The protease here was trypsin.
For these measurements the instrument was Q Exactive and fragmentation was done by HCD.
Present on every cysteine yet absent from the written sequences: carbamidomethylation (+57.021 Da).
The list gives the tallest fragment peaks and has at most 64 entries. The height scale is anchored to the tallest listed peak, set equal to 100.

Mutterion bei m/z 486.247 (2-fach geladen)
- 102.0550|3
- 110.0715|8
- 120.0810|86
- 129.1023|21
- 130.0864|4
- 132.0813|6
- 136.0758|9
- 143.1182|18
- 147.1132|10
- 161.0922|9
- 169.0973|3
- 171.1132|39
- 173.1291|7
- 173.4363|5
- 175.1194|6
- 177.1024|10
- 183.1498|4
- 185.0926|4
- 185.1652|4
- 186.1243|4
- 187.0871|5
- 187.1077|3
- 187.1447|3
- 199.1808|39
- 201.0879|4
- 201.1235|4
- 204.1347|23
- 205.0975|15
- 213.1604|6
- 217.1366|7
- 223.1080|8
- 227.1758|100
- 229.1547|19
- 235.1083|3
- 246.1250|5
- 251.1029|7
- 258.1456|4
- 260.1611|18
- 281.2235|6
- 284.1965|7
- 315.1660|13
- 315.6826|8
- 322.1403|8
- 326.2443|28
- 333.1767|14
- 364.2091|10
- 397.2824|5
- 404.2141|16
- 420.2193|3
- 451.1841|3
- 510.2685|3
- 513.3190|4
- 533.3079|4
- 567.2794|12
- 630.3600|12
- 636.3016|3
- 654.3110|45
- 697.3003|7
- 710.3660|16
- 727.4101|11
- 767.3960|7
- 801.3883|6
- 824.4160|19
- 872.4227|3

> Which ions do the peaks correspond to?
147.1132 y(1), 204.1347 y(2), 333.1767 y(3), 404.2141 y(4), 567.2794 y(5), 654.3110 y(6), 767.3960 y(7), 824.4160 y(8), 205.0975 b(2), 129.1023 y(1)-H2O, 130.0864 y(1)-NH3, 186.1243 y(2)-H2O, 187.1077 y(2)-NH3, 315.1660 y(3)-H2O, 636.3016 y(6)-H2O, 187.0871 b(2)-H2O, 177.1024 a(2), 258.1456 int GIS, 322.1403 int SYA, 451.1841 int SYAE, 102.0550 immonium E, 120.0810 immonium F, 136.0758 immonium Y

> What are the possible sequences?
{"FGISYAEGK": 0.99}